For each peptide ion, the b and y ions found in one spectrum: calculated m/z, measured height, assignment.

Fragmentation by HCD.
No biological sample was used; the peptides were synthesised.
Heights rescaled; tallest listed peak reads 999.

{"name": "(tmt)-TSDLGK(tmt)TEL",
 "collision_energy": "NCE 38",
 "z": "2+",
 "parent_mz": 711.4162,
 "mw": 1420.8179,
 "MZ": [331.22, 418.25, 530.82, 533.28, 581.35, 645.87, 646.36, 703.38, 719.45, 776.47, 889.56, 1004.58, 1091.61],
 "RelativeIntensity": [340, 120, 250, 999, 140, 410, 340, 100, 70, 200, 330, 80, 130],
 "ion": ["b1+", "b2+", "b6++", "b3+", "b7++", "b8++", "b4+", "b5+", "y4+", "y5+", "y6+", "y7+", "y8+"]}

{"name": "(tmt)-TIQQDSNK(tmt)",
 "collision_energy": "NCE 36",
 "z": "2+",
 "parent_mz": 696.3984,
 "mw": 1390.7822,
 "MZ": [331.22, 376.28, 444.30, 490.32, 572.36, 577.35, 692.38, 700.42, 815.45, 820.44, 948.49, 1016.52, 1061.58],
 "RelativeIntensity": [759, 410, 649, 100, 500, 999, 450, 280, 909, 400, 440, 80, 440],
 "ion": ["b1+", "y1+", "b2+", "y2+", "b3+", "y3+", "y4+", "b4+", "b5+", "y5+", "y6+", "b7+", "y7+"]}

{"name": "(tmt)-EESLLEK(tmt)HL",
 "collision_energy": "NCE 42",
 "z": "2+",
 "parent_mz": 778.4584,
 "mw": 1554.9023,
 "MZ": [269.16, 359.21, 488.26, 575.29, 626.42, 644.38, 688.37, 712.91, 755.46, 801.46, 868.55, 930.50, 981.63, 1068.66, 1197.70],
 "RelativeIntensity": [569, 589, 709, 879, 539, 420, 999, 360, 380, 799, 240, 869, 100, 100, 90],
 "ion": ["y2+", "b1+", "b2+", "b3+", "y3+", "b7++", "b4+", "b8++", "y4+", "b5+", "y5+", "b6+", "y6+", "y7+", "y8+"]}

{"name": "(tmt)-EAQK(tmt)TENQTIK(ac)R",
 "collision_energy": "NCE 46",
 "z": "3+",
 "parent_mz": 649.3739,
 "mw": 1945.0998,
 "MZ": [175.12, 345.22, 359.21, 430.25, 458.29, 508.81, 558.31, 573.33, 630.35, 694.38, 744.91, 794.45, 801.46, 1031.55],
 "RelativeIntensity": [999, 170, 460, 190, 230, 120, 270, 200, 360, 310, 140, 130, 190, 100],
 "ion": ["y1+", "y2+", "b1+", "b2+", "b4++", "b5++", "b3+", "b6++", "b7++", "b8++", "b9++", "y11++", "y6+", "y8+"]}

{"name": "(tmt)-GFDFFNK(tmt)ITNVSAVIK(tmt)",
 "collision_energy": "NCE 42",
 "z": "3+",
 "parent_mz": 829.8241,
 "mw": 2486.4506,
 "MZ": [287.19, 376.28, 434.26, 489.36, 549.29, 588.43, 657.87, 659.47, 696.36, 714.41, 746.50, 764.93, 821.95, 843.42, 845.57, 871.49, 896.56, 915.00, 950.52, 957.47, 959.61, 970.09, 1000.06, 1056.60, 1060.66, 1173.74, 1314.72],
 "RelativeIntensity": [240, 939, 120, 579, 999, 240, 460, 160, 220, 180, 330, 140, 340, 130, 100, 100, 10, 190, 80, 140, 60, 30, 40, 30, 110, 40, 10],
 "ion": ["b1+", "y1+", "b2+", "y2+", "b3+", "y3+", "b7++", "y4+", "b4+", "b8++", "y5+", "b9++", "b10++", "b5+", "y6+", "b11++", "y12++", "b12++", "b13++", "b6+", "y7+", "y13++", "b14++", "b15++", "y8+", "y9+", "b7+"]}

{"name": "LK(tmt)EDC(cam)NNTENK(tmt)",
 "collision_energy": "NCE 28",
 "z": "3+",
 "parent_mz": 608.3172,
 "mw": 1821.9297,
 "MZ": [360.71, 376.28, 417.73, 438.23, 471.35, 490.32, 495.25, 552.27, 600.39, 619.36, 667.32, 715.42, 720.41, 834.45, 875.45, 989.49, 1103.54],
 "RelativeIntensity": [64, 311, 97, 86, 204, 945, 183, 398, 107, 999, 107, 161, 548, 129, 75, 172, 86],
 "ion": ["y4++", "y1+", "y5++", "b5++", "b2+", "y2+", "b6++", "b7++", "b3+", "y3+", "b9++", "b4+", "y4+", "y5+", "b5+", "b6+", "b7+"]}

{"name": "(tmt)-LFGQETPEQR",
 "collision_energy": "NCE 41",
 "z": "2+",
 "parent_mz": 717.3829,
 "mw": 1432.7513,
 "MZ": [175.12, 303.18, 343.25, 432.22, 490.32, 529.27, 547.34, 630.32, 675.40, 759.36, 804.45, 905.49, 944.44, 1091.51, 1131.59],
 "RelativeIntensity": [799, 999, 889, 40, 430, 440, 350, 290, 579, 60, 549, 200, 190, 260, 40],
 "ion": ["y1+", "y2+", "b1+", "y3+", "b2+", "y4+", "b3+", "y5+", "b4+", "y6+", "b5+", "b6+", "y8+", "y9+", "b8+"]}

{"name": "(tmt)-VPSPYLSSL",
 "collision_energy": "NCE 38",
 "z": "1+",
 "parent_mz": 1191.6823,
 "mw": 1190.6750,
 "MZ": [219.13, 306.17, 329.24, 419.25, 426.29, 513.32, 679.37, 773.44, 863.45, 886.52, 973.56],
 "RelativeIntensity": [50, 30, 999, 20, 90, 210, 90, 90, 30, 30, 10],
 "ion": ["y2+", "y3+", "b1+", "y4+", "b2+", "b3+", "y6+", "b5+", "y8+", "b6+", "b7+"]}

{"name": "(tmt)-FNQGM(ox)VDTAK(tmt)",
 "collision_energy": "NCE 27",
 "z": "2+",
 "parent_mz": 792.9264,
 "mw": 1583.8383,
 "MZ": [376.28, 377.24, 447.31, 491.28, 548.36, 619.34, 663.39, 762.46, 966.51, 1037.49, 1208.61, 1209.58],
 "RelativeIntensity": [272, 272, 91, 182, 999, 182, 182, 91, 91, 454, 182, 182],
 "ion": ["y1+", "b1+", "y2+", "b2+", "y3+", "b3+", "y4+", "y5+", "y7+", "b7+", "y9+", "b9+"]}